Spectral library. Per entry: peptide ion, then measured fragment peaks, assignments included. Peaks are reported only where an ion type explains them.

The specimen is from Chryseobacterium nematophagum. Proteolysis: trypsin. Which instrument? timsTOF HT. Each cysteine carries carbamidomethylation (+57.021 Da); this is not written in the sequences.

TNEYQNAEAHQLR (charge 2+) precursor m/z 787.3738
288.2009: 1 [y2],
345.1393: 4 [b3],
416.2595: 2 [y3],
480.2101: 1 [a4],
508.2047: 2 [b4],
553.3215: 4 [y4],
624.3605: 8 [y5],
636.2659: 2 [b5],
670.8244: 1 [y11-H2O(2+)],
733.2790: 1 [b6-NH3],
750.3079: 1 [b6],
753.4023: 8 [y6],
778.3696: 2 [p-H2O(2+)],
778.8628: 8 [p-NH3(2+)],
821.3418: 2 [b7],
824.4396: 7 [y7],
938.4799: 11 [y8],
1049.5116: 2 [y9-NH3],
1066.5406: 12 [y9],
1158.4824: 1 [b10],
1229.6050: 9 [y10],
1341.6276: 2 [y11-NH3],
1358.6500: 8 [y11],
1454.6672: 2 [y12-H2O],
1472.6973: 4 [y12],
1573.7401: 100 [p]
Match confidence: 0.99

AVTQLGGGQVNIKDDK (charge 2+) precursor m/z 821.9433
343.2006: 2 [internal TQL],
359.1581: 2 [y3-H2O],
377.1693: 8 [y3],
382.2076: 4 [b4-H2O],
400.2182: 8 [b4],
485.3109: 3 [a5],
487.2540: 2 [y4-H2O],
496.2779: 3 [b5-NH3],
505.2630: 14 [y4],
513.3029: 7 [b5],
552.3210: 2 [b6-H2O],
570.3231: 3 [b6],
618.3438: 6 [y5],
622.3399: 2 [y12(2+)],
677.8494: 4 [y13-NH3(2+)],
732.3870: 9 [y6],
786.4202: 2 [y15(2+)],
831.4576: 2 [y7],
911.5048: 4 [b10],
959.5229: 2 [y8],
1016.5403: 4 [y9],
1025.5460: 2 [b11],
1073.5554: 7 [y10],
1113.5538: 2 [y11-NH3],
1130.5842: 35 [y11],
1138.6194: 4 [b12],
1243.6653: 16 [y12],
1354.6982: 2 [y13-NH3],
1371.7244: 7 [y13],
1454.7532: 4 [y14-H2O],
1472.7783: 30 [y14],
1553.8208: 2 [y15-H2O],
1571.8363: 2 [y15],
1642.8795: 100 [p]
Match confidence: 0.99